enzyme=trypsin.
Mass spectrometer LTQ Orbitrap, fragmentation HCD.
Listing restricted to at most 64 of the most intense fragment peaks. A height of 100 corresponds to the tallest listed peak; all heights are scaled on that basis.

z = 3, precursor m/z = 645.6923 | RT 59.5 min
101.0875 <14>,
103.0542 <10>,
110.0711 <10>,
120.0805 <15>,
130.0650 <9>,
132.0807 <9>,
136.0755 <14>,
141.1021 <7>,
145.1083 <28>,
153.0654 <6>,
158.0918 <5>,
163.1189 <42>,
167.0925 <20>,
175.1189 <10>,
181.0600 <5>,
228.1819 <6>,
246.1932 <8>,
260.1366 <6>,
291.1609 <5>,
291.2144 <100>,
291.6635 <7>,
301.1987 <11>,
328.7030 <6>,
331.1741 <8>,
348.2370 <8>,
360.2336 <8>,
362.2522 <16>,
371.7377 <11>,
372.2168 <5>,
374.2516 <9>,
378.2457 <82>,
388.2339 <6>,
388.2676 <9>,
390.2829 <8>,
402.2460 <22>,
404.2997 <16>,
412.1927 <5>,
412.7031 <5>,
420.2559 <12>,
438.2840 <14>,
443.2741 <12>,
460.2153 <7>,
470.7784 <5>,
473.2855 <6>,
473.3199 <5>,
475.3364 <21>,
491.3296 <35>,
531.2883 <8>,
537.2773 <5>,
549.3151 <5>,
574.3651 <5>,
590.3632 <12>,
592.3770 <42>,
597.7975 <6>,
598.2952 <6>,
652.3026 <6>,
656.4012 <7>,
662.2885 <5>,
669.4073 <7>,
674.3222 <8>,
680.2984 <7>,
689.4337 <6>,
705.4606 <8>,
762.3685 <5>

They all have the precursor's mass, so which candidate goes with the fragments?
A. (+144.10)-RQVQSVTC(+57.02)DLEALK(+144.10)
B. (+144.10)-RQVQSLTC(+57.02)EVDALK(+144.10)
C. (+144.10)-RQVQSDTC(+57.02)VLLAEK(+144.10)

Select B ((+144.10)-RQVQSLTC(+57.02)EVDALK(+144.10)). Matched b and y ions stand at 6 for A, 8 for B and 5 for C.

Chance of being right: 0.99
Ions assigned: 145.1083 [intact tag] | 291.2144 [y(1)] | 328.7030 [b(4)²⁺] | 372.2168 [b(5)²⁺] | 404.2997 [y(2)] | 470.7784 [b(7)-NH3²⁺] | 475.3364 [y(3)] | 590.3632 [y(4)] | 656.4012 [b(4)] | 689.4337 [y(5)]